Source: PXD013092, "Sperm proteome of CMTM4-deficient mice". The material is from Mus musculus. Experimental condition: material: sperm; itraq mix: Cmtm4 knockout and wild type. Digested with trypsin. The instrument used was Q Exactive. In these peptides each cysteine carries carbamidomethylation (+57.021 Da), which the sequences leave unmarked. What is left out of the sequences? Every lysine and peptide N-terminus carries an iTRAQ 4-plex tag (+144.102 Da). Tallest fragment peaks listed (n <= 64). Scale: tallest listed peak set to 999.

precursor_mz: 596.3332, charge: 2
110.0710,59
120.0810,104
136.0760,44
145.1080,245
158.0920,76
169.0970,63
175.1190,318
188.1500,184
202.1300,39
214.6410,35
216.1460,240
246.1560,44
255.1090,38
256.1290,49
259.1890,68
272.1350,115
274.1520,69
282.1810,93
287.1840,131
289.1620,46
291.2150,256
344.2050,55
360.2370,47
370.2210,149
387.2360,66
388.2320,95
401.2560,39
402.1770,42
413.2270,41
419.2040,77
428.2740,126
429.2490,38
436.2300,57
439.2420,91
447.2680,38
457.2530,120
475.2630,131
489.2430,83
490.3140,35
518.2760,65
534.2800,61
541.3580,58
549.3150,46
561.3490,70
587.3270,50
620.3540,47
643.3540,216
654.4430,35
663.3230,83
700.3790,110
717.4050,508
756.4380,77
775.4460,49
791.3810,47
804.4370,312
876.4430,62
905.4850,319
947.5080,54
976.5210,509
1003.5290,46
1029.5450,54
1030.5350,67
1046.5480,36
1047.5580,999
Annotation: 120.0810 -> imm(F) | 145.1080 -> tag ion | 158.0920 -> y1-17 | 169.0970 -> internal PA | 175.1190 -> y1 | 188.1500 -> a1 | 216.1460 -> b1 | 256.1290 -> internal SPA | 259.1890 -> a2 | 272.1350 -> y2-17 | 282.1810 -> internal PAL | 287.1840 -> b2 | 289.1620 -> y2 | 360.2370 -> a3 | 370.2210 -> b3-18 | 388.2320 -> b3 | 419.2040 -> y3-17 | 429.2490 -> internal PALF | 436.2300 -> y3 | 447.2680 -> a4 | 457.2530 -> b4-18 | 475.2630 -> b4 | 549.3150 -> y4 | 587.3270 -> precursor-18^2+ | 620.3540 -> y5 | 643.3540 -> b6 | 700.3790 -> y6-17 | 717.4050 -> y6 | 756.4380 -> b7 | 804.4370 -> y7 | 905.4850 -> y8 | 976.5210 -> y9
Suggested sequence: AATSPALFNR 99%
Modified residues: only the fixed ones; Monoisotopic mass: 1190.6530 Da; Precursor error: -0.9 ppm; Matched intensity: 61%; Protein's organism: Mus musculus; Measured neutral mass: 1190.652 Da